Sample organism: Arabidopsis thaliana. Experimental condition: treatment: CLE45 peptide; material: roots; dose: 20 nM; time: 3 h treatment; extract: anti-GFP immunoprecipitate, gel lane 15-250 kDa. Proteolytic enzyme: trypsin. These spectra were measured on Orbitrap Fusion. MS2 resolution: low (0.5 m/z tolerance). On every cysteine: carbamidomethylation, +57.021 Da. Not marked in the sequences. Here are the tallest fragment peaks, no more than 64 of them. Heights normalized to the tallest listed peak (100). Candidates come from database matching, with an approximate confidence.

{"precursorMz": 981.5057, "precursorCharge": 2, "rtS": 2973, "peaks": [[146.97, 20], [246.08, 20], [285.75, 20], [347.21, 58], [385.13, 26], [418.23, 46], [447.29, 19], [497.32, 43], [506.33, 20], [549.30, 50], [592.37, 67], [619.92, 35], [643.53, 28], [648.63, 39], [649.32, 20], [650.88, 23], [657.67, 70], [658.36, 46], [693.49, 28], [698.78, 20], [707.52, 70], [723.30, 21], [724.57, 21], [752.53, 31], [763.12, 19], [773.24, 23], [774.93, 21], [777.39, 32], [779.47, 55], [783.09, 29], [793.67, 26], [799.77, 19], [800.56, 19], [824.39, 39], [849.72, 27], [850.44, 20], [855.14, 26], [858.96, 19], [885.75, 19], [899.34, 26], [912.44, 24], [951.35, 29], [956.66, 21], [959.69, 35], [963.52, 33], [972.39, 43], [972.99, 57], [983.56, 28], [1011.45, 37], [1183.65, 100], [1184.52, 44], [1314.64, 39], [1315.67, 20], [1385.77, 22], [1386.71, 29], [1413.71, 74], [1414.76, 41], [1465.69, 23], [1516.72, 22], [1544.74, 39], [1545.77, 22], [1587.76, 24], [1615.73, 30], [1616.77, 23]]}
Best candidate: LNRLPSACVGDMVMATVK
P(correct): 99%
Other possibilities: nothing close
PTMs: only the fixed ones | Mass error: +3.7 ppm | Share of listed intensity explained: 56% | Bond coverage: 11 of 17 | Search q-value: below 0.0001 | Order taken from the database: L1-L4, P5-A7, G10-D11
Assignments: y1 (146.97), y2 (246.08), y3 (347.21), y4 (418.23), y5 (549.30), y7 (779.47), y9 (951.35), y14 (1465.69), b4 (497.32), b7 (752.53), b8 (912.44), b9 (1011.45), b9 2+ (506.33), b11 (1183.65), b11 2+ (592.37), b12 (1314.64), b13 (1413.71), b13 2+ (707.52), b14 (1544.74), b15 (1615.73), a9 (983.56), a14 (1516.72), a15 (1587.76), y14-H2O 2+ or a7 (724.57), b16 2+ or y16-H2O 2+ (858.96), prec-H2O 2+ (972.99), b11 isotope (1184.52), b12 isotope (1315.67), b13 isotope (1414.76), b14 isotope (1545.77), b15 isotope (1616.77)